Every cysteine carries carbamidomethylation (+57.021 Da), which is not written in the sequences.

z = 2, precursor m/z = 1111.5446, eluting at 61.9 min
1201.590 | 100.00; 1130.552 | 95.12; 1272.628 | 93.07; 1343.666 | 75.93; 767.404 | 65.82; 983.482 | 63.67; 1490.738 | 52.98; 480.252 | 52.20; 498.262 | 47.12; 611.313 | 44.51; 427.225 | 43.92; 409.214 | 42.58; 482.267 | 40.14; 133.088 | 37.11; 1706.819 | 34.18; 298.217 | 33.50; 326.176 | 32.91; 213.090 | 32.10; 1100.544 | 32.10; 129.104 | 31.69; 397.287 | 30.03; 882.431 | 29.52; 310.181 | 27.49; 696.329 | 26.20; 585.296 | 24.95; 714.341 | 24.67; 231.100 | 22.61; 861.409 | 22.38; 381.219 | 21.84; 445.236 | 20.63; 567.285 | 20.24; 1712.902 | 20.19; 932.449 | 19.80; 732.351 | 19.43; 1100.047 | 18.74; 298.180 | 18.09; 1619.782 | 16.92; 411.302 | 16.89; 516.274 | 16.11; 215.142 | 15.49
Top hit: ETLTASEFAAAFTN(+0.98)GVETAYK
Probability: 0.99
Runners-up: n/a
PTMs: deamidation on N14
Formula: C99H148N22O36
Precursor error: +14.4 ppm
Matched intensity: 77%
Observed mass: 2221.075 Da
Order not shown by the fragments: E1-T2, L3-T4, G15-V16, Y20-K21
Ions assigned:
y11	1201.59
y10	1130.55
y12	1272.63
y13	1343.67
y7	767.40
y9	983.48
y14	1490.74
b5-H2O	498.26
y5	611.31
b4-H2O	427.23
y4	482.27
y16	1706.82
b3-H2O	326.18
b2-H2O	213.09
y1-H2O	129.10
y8	882.43
y2	310.18
b6-H2O	585.30
b7-H2O	714.34
b2	231.10
b8-H2O	861.41
y3	381.22
b4	445.24
b9-H2O	932.45
b7	732.35
y15	1619.78
b5	516.27
internal-TL	215.14

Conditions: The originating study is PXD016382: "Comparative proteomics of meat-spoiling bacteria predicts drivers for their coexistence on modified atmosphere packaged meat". Sample conditions: material: bacterial cells; medium: meat simulation medium; time: exponential growth phase. Proteins were digested with trypsin. The instrument in this experiment was Q Exactive HF-X; ions were fragmented by HCD.